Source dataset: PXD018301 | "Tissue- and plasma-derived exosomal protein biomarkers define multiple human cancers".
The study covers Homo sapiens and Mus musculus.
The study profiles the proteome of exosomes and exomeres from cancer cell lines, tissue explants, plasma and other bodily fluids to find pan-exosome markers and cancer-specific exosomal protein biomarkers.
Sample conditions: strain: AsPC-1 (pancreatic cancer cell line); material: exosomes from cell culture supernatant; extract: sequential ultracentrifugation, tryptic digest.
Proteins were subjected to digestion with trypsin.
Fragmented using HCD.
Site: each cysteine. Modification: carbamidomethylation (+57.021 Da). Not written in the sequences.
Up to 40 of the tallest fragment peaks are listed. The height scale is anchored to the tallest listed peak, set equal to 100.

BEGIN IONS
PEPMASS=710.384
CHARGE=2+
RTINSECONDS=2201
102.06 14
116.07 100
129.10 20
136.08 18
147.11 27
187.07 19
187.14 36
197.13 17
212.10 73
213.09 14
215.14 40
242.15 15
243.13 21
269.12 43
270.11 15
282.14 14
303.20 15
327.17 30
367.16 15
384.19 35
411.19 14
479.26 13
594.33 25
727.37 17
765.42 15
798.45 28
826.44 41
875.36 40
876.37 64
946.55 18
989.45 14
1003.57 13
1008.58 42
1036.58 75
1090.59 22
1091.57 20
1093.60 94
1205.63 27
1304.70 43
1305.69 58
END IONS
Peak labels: y1 = 116.07 | y3 = 327.17 | y4 = 384.19 | y6 = 594.33 | y9 = 946.55 | y10 = 1003.57 | y12 = 1205.63 | b2 = 215.14 | b7 = 727.37 | b8 = 826.44 | b10 = 1036.58 | b11 = 1093.60 | b13 = 1304.70 | y2-H2O = 212.10 | y2-NH3 = 213.09 | y4-NH3 = 367.16 | b2-H2O = 197.13 | a2 = 187.14 | a8 = 798.45 | a10 = 1008.58 | int(GPN) = 269.12 | int(PIGPN) = 479.26 | b13 iso1 = 1305.69
Putative peptide: ITDSGPRVPIGPNP
Match probability: 99%
Other candidates: none found
Monoisotopic mass: 1418.7518 Da | Matched intensity: 71% | Observed mass: 1418.753 Da | Order not shown by the fragments: I1-T2, D3-S4, P6-R7, P9-I10, P12-N13